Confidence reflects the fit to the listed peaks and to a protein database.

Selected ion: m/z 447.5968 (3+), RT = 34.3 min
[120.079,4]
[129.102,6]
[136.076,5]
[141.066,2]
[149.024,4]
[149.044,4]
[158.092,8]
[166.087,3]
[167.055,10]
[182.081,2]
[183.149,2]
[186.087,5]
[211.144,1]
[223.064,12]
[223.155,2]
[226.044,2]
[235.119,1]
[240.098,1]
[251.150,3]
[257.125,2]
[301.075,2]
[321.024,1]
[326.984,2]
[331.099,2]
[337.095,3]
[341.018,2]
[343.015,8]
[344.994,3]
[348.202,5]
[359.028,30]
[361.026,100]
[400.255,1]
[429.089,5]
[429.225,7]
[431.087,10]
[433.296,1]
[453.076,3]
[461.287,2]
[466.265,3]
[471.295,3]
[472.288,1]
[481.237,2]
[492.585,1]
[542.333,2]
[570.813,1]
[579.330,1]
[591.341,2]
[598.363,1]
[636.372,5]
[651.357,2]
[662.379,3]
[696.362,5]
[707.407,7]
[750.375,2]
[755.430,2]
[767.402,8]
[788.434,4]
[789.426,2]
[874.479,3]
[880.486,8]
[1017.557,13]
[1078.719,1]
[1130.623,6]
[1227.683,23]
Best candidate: LPLHIASKKGNY (almost certain)
Chemical formula: C62H101N17O16
Monoisotopic mass: 1339.7612 Da
Explained intensity: 22%
Backbone bonds with an ion: 8 of 11
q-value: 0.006
Protein match: Ankyrin repeat and SOCS box protein 2 (ASB2, Q96Q27)
Taxon: Homo sapiens
Order not shown by the fragments: S7-K8, K9-N11
Peak identities:
136.076,imm(Y)
182.081,y1
183.149,a2
211.144,b2
348.202,int. PLH
400.255,int. IASK
461.287,b4
481.237,y4
696.362,y6
750.375,y7-NH3
767.402,y7
880.486,y8
1017.557,y9
1130.623,y10
1227.683,y11

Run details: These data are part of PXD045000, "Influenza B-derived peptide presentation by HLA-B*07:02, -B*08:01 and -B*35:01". This one is from Homo sapiens. Recorded for this sample: strain: C1R.B*35:01; material: B-lymphoblastoid cells; genotype: transfected with HLA-B*35:01; treatment: uninfected; extract: HLA class I peptides immunopurified with W6/32 antibody; fraction: pool 5. Undigested sample; no protease applied. MS instrument: Q Exactive.